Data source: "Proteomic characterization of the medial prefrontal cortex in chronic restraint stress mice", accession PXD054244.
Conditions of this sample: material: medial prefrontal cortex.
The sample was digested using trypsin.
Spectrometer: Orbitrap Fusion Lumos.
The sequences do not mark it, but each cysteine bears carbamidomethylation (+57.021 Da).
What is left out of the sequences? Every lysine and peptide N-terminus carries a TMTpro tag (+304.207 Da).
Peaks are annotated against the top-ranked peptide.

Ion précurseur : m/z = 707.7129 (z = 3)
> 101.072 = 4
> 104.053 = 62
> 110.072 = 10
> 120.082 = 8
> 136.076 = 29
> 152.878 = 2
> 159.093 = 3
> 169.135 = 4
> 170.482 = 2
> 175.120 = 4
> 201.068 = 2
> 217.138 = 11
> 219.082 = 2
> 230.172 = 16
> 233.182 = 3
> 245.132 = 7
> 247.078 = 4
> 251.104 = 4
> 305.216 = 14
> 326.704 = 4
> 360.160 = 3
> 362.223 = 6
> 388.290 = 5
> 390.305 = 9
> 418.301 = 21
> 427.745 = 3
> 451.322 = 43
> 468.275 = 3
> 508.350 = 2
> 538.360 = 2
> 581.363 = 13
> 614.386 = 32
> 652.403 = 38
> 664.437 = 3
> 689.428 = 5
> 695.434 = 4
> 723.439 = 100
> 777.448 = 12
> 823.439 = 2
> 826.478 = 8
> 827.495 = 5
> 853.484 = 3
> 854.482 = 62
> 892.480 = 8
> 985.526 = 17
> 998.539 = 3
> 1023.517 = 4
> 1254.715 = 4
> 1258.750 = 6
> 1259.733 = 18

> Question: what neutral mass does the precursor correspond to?
By the relation M = (m/z − 1.00728) × 3, M is 2120.117 Da.

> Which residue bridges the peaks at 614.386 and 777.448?
The difference is 163.062, which corresponds to tyrosine (Y), residue mass 163.063.

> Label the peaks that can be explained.
104.053 (M immonium), 136.076 (Y immonium), 217.138 (internal-MI-CO), 219.082 (internal-MD-CO), 245.132 (internal-MI), 247.078 (internal-MD), 305.216 (tag ion), 360.160 (internal-IMD), 390.305 (a1), 418.301 (b1), 451.322 (y1), 581.363 (b2), 614.386 (y2), 652.403 (b3), 723.439 (b4), 777.448 (y3), 854.482 (b5), 892.480 (y4), 985.526 (b6), 1023.517 (y5)

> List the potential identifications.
{"IYAAMMIMDYYK": 0.99}

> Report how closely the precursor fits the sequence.
By calculation the m/z is 707.7075, which means an error of +7.7 ppm.